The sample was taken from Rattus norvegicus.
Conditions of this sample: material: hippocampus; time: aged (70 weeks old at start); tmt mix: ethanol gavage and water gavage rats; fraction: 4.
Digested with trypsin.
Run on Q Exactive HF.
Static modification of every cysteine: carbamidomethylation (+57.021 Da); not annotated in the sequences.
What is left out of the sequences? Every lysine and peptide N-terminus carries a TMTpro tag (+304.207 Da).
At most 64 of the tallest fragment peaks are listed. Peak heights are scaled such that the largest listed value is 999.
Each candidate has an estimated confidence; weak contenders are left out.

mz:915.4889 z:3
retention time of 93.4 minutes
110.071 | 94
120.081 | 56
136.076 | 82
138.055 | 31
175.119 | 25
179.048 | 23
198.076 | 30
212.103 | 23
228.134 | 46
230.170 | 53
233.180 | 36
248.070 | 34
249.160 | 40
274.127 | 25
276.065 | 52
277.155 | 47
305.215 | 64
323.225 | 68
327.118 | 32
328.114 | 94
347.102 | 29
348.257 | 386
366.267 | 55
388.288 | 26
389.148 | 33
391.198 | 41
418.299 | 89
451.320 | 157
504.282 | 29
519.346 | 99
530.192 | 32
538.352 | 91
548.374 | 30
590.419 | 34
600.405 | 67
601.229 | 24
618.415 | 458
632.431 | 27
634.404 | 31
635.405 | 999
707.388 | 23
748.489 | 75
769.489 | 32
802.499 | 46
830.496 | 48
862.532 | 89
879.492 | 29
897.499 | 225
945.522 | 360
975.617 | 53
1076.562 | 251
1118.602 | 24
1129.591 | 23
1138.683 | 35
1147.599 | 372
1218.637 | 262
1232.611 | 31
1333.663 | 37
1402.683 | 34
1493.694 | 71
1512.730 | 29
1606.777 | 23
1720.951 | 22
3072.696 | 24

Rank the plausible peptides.
LTVPDDMAAN(+0.98)CIYLNIPSK
P(correct): 0.99
Close rivals: none in contention

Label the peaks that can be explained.
136.076  imm(Y)
228.134  internal LN
248.070  internal N(+0.98)C-CO
249.160  internal IY-CO
276.065  internal N(+0.98)C
277.155  internal IY
305.215  whole tag
328.114  internal PDD
347.102  internal AN(+0.98)C
389.148  internal N(+0.98)CI
391.198  internal YLN
418.299  b1
451.320  y1
504.282  internal IYLN
519.346  b2
530.192  internal PDDMA
538.352  y2
590.419  a3
600.405  b3-H2O
601.229  internal PDDMAA
618.415  b3
635.405  y3
748.489  y4
802.499  a5
830.496  b5
862.532  y5
945.522  b6
975.617  y6
1076.562  b7
1129.591  b8-H2O
1138.683  y7
1147.599  b8
1218.637  b9
1333.663  b10
1493.694  b11
1606.777  b12